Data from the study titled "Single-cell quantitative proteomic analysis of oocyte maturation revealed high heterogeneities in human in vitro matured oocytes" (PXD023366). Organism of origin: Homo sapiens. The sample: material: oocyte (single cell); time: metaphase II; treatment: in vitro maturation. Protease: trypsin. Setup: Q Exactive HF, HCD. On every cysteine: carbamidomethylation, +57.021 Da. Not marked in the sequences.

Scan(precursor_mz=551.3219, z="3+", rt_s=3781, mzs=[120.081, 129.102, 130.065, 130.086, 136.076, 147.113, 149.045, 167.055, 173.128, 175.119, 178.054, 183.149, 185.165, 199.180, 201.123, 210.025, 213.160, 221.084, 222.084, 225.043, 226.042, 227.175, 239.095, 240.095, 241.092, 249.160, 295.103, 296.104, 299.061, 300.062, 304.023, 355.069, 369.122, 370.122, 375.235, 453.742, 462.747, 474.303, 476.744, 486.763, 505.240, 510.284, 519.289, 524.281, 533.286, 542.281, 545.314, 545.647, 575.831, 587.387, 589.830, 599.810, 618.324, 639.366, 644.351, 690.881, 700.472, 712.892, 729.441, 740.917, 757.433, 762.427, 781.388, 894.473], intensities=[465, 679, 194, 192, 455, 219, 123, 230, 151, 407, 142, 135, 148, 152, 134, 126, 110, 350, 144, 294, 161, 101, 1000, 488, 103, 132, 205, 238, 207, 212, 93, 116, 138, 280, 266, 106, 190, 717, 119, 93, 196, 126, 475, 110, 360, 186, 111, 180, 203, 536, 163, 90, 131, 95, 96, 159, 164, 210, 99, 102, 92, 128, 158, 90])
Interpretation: KVLLPESFLIVTVR + a calcium ion in place of two protons (+37.947 Da) (site open)
Reliability: very likely
Runners-up: none
Source protein: NACHT, LRR and PYD domains-containing protein 5 (NLRP5, P59047)
Protein's organism: Homo sapiens
Precursor neutral mass: 1650.944 Da
Fragment matches: 120.081: imm(F); 175.119: y1; 375.235: y3; 474.303: y4; 476.744: b8 2+; 524.281: b9-H2O 2+; 533.286: b9 2+; 542.281: y9-H2O 2+; 545.314: p-H2O 3+; 545.647: p-NH3 3+; 587.387: y5; 589.830: b10 2+; 599.810: y10 2+; 639.366: b11 2+; 700.472: y6; 712.892: y12 2+; 762.427: y13 2+